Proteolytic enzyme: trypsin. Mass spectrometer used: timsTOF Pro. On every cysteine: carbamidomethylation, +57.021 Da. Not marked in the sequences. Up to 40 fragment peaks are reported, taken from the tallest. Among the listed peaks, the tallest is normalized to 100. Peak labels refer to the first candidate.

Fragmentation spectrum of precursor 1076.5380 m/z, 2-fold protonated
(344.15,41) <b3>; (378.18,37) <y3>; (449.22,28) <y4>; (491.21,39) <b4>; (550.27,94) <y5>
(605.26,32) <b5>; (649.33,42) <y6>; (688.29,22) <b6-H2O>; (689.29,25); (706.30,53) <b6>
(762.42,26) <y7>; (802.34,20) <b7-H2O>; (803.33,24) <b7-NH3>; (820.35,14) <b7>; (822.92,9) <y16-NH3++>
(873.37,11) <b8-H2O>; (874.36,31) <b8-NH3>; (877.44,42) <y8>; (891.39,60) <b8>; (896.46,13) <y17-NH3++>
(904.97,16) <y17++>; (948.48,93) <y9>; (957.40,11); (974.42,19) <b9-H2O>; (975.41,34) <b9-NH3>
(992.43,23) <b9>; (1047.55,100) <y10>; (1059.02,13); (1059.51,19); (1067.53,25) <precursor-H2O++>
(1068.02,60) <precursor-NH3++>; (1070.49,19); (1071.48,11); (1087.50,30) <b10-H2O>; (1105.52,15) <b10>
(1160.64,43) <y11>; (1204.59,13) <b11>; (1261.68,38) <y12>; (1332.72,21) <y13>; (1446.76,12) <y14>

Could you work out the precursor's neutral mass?
2151.061 Da [(m/z − 1.00728) × 2].

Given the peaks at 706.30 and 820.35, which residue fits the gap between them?
A gap of 114.05 fits asparagine (N), residue mass 114.04.

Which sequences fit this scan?
DDLFNTNATIVADLVTACAK [0.99]

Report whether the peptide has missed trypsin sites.
No missed sites.

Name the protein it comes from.
Malate dehydrogenase (EDS130_LOCUS23747, A0A813Y778, Adineta ricciae), residues 119 to 138 (shared; other genes: 4).

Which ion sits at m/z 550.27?
m/z 550.27 is y5: the last 5 residues (TACAK), charge 1+.

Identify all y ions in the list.
y3, y4, y5, y6, y7, y8, y9, y10, y11, y12, y13, y14 and y17.